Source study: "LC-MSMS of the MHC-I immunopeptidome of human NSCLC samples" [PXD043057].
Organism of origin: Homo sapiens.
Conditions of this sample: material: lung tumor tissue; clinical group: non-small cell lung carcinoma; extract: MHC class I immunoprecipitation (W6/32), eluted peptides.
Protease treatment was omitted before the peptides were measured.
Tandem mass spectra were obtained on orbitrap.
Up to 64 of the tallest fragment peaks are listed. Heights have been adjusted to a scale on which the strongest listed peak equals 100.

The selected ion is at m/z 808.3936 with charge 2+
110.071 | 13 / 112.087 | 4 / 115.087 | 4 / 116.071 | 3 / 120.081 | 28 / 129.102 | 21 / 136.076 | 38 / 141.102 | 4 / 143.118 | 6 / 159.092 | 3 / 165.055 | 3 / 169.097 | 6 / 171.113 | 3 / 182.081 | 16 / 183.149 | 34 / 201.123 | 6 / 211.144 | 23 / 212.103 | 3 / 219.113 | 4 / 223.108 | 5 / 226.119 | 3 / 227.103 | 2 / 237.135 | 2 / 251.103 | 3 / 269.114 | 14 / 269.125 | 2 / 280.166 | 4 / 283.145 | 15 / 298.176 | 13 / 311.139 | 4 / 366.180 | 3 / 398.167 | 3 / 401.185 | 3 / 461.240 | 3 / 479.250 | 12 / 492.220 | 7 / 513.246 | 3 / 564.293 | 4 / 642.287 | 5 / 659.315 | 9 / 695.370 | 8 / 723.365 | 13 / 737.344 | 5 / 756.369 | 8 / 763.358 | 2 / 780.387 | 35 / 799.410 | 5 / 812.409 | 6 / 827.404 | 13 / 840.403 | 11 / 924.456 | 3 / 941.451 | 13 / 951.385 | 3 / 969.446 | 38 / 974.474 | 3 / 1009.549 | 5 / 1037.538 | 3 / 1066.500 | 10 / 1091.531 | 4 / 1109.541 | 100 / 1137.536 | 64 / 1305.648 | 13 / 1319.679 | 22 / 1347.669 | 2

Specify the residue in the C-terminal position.
Residue: tyrosine (Y).

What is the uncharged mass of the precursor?
1614.773 Da, where the mass equals 2 times (m/z − 1.00728).

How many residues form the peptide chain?
The peptide has 13 residues.

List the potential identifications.
YFPRFEEPAPLSY
Match confidence: 99%
Next best: none

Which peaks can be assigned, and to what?
imm R-NH3 112.087; imm F 120.081; imm Y 136.076; y1+ 182.081; y2-H2O+ 251.103; y2+ 269.114; int(PLS-H2O) 280.166; a2+ 283.145; int(PLS) 298.176; b2+ 311.139; y4-H2O+ 461.240; y4+ 479.250; b4+ 564.293; int(PRFEE) 659.315; int(PRFEEP) 756.369; a6+ 812.409; b6+ 840.403; a7+ 941.451; b7+ 969.446; b8+ 1066.500; a9+ 1109.541; b9+ 1137.536; y11+ 1305.648; a11+ 1319.679; b11+ 1347.669

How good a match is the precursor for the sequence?
Calculation gives m/z 808.3932, hence an error of +0.5 ppm.

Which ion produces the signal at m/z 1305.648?
Identity of m/z 1305.648: y11+ - the last 11 residues (PRFEEPAPLSY), charge 1+.

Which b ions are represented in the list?
b2, b4, b6, b7, b8, b9 and b11.